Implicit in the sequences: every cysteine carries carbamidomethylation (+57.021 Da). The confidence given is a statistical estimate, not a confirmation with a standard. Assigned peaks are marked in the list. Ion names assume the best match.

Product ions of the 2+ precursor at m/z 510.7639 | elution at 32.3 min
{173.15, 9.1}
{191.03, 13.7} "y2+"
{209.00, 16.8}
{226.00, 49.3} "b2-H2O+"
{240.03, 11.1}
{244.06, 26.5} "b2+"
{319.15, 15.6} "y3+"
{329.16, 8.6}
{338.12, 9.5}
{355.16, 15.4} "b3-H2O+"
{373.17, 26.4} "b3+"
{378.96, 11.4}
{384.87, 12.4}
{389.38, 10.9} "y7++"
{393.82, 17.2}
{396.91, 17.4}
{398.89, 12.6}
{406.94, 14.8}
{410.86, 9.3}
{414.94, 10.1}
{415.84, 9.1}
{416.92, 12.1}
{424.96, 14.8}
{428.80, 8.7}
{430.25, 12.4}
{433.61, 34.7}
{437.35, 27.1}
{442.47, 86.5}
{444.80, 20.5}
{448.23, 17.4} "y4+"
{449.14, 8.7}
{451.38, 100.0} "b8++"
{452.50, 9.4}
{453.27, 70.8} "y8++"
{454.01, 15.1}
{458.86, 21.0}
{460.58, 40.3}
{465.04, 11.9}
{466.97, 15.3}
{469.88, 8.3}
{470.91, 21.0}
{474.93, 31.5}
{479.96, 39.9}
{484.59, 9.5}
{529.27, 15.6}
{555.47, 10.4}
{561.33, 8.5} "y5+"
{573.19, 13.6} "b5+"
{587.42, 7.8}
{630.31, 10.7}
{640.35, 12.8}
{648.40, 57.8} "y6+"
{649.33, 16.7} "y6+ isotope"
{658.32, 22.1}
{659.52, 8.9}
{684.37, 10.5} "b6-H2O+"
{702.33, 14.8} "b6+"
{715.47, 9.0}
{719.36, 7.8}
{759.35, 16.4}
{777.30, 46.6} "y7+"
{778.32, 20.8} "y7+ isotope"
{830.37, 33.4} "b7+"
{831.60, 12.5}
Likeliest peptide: DKESLEKAT
Estimated confidence: very strong, 99%
PTMs: none | Chemical formula: C42H73N11O18 | Calculated mass: 1019.5135 Da | Error: -0.3 ppm | Matched intensity: 43% | Protein's organism: Schizosaccharomyces pombe | Measured neutral mass: 1019.513 Da | Stretches of unproven order: none

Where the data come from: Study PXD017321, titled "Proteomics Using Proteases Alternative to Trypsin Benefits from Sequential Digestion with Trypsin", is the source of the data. The sample originates from Schizosaccharomyces pombe OY26. Sample conditions: strain: oy26; material: whole cell lysate; extract: in-gel digest with AspN. Protein digestion was performed with Asp-N. Note that the data were acquired on LTQ Orbitrap Elite with CID fragmentation. Fragment tolerance: 0.5 m/z.